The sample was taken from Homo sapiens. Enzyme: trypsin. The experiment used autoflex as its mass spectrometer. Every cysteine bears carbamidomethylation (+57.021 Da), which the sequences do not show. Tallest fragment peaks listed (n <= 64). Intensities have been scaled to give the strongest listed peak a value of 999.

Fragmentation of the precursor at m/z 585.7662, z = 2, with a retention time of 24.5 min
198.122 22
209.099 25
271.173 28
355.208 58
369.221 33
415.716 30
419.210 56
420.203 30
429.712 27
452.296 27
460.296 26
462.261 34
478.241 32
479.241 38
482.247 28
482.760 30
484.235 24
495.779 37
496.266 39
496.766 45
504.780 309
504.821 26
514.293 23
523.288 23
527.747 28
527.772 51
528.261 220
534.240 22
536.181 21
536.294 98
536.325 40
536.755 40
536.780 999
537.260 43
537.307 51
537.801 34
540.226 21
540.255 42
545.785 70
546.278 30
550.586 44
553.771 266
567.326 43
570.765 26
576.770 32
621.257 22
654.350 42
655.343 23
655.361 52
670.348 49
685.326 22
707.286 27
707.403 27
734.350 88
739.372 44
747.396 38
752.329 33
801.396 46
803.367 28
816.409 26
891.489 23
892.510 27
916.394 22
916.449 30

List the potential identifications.
RIS(ph)LSDM(ox)PR (0.98)

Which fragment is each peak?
[(419.210, "y3 +M(ox)PR"), (534.240, "y4 +D"), (621.257, "y5 +S"), (734.350, "y6 +L"), (752.329, "b6"), (355.208, "y3-CH4SO"), (670.348, "y6-CH4SO"), (803.367, "y7-H3PO4"), (916.449, "y8-H3PO4"), (452.296, "b4-H3PO4"), (654.350, "b6-H3PO4"), (801.396, "b7-H3PO4"), (536.780, "precursor-H3PO4^2+"), (553.771, "precursor-CH4SO^2+"), (576.770, "precursor-H2O^2+")]